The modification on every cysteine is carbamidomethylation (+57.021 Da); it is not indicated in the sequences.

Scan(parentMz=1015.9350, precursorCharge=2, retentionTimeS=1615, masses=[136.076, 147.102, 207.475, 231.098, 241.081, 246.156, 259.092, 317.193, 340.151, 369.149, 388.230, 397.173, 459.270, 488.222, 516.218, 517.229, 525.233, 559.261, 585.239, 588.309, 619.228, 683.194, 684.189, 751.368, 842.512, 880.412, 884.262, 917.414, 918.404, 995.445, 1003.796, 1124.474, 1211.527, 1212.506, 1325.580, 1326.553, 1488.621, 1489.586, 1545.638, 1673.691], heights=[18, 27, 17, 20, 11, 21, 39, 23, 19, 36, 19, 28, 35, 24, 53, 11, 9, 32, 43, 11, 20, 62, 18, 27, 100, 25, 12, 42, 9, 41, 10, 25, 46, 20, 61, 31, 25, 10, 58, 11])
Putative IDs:
1) EEVGAGYNSEDEYEAAAAR | 0.99
Monoisotopic mass: 2029.8501 Da
Share of listed intensity explained: 50%
Bond coverage: 15 of 18
Protein match: OTU domain-containing protein 5 (OTUD5, Q96G74)
Residues: 169-187
Species: Homo sapiens
Residues whose order the peaks leave open: G4-A5, A18-R19
Interpreted peaks: 136.076 is imm(Y), 231.098 is a_2, 241.081 is b_2-18, 246.156 is y_2, 259.092 is b_2, 317.193 is y_3, 340.151 is b_3-18, 388.230 is y_4, 397.173 is b_4-18, 459.270 is y_5, 525.233 is b_6-18, 588.309 is y_6, 751.368 is y_7, 880.412 is y_8, 995.445 is y_9, 1124.474 is y_10, 1211.527 is y_11, 1325.580 is y_12, 1488.621 is y_13, 1545.638 is y_14, 1673.691 is y_16

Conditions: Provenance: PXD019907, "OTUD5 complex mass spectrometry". The sample material stems from Homo sapiens. The sample: strain: Hep3B; material: nuclear extract; genotype: stable Flag-OTUD5 overexpression; treatment: bait: Flag-OTUD5; medium: DMEM with 10% FBS; extract: anti-Flag M2 immunoprecipitation. The proteins were cleaved with trypsin. Peptides were fragmented with HCD and the spectra were recorded on Q Exactive HF.